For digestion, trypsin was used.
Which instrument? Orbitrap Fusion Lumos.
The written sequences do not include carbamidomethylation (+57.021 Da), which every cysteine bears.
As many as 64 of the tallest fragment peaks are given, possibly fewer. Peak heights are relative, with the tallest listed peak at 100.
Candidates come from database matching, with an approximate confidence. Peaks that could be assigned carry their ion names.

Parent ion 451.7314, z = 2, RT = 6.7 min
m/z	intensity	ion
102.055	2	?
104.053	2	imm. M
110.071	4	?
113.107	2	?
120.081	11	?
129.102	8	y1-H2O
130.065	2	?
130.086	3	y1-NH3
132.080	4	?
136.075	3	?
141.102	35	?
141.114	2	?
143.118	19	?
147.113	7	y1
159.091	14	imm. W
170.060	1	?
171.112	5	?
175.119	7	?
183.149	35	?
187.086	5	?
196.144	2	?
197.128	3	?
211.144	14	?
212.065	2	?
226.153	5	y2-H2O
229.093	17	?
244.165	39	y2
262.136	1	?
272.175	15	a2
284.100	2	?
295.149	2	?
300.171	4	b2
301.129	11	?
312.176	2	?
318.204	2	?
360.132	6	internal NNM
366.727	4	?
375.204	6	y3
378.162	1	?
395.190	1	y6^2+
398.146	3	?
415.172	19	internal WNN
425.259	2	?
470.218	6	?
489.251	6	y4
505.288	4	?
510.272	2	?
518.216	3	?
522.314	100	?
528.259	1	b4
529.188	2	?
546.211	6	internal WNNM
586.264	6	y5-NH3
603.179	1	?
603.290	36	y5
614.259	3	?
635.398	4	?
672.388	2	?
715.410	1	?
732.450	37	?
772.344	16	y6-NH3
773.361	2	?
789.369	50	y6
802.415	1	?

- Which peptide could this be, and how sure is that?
  IWNNMPK (prob. 99%)

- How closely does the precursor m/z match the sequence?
  The calculated m/z comes out at 451.7313, for an error of +0.3 ppm.

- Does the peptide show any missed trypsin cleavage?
  No.